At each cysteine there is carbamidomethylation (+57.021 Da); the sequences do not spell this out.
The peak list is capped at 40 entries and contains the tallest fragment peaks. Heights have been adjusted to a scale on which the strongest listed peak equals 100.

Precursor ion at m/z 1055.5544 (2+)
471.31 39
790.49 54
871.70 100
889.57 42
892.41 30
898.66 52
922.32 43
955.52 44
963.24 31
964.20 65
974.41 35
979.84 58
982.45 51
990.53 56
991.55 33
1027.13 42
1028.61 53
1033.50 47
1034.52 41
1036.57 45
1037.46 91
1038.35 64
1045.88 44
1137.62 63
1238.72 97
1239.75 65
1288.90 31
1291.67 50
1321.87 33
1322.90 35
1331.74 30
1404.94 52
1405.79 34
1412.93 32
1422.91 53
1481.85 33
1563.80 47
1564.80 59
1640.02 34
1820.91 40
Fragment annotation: no ion series assigned
Proposed peptides: none found
Measured neutral mass: 2109.094 Da

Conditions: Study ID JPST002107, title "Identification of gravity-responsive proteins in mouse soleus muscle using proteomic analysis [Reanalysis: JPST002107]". Sample origin: Mus musculus. Digestion protease: trypsin. Run on LTQ Orbitrap Elite, fragmented with CID. Expect fragment mass errors of up to 0.5 m/z.